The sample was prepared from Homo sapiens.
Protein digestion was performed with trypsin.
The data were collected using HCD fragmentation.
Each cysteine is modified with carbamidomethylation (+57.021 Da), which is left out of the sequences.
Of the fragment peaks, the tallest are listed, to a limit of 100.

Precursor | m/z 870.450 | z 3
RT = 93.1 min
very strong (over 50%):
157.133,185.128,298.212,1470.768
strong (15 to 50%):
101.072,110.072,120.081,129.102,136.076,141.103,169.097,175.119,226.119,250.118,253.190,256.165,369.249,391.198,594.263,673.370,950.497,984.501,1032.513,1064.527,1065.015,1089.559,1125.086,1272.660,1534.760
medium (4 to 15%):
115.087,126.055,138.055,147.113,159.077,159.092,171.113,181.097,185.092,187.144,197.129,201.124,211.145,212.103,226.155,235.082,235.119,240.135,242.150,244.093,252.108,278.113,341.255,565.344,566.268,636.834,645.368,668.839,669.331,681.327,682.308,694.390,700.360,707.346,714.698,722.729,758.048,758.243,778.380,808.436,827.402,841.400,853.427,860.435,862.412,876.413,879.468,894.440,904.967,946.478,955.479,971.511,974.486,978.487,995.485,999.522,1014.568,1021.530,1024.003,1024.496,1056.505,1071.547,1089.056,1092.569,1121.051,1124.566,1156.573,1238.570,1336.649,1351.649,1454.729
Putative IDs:
* LAIALGDAVNHPTPM[+15.9949]AAAANEVYKR (prob. 90%)
PTMs: oxidation on M15 | Backbone bonds with an ion: 15 of 24 | Order taken from the database: L1-A2, G6-D7, A8-H11, P12-T13, P14-M15, V22-K24
Interpreted peaks:
m/z 185.128: b2+
m/z 298.212: b3+
m/z 157.133: a2+
m/z 1470.768: y14-CH4SO+
m/z 175.119: y1+
m/z 369.249: b4+
m/z 136.076: imm(Y)
m/z 256.165: internal-AIA
m/z 110.072: imm(H)
m/z 1064.527: y20++
m/z 1534.760: y14+
m/z 1032.513: y20-CH4SO++
m/z 1272.660: y12-CH4SO+
m/z 950.497: y8+
m/z 1089.559: y21-CH4SO++ isotope
m/z 341.255: a4+
m/z 1121.051: y21++
m/z 565.344: y4+
m/z 668.839: y12++
m/z 1092.569: y10+
m/z 1021.530: y9+
m/z 978.487: y18++
m/z 1336.649: y12+
m/z 244.093: internal-GDA
m/z 1156.573: y22++
m/z 1089.056: y21-CH4SO++
m/z 808.436: y6+
m/z 879.468: y7+
m/z 242.150: internal-ALG
m/z 827.402: y15-H2O++
m/z 636.834: y12-CH4SO++
m/z 694.390: y5+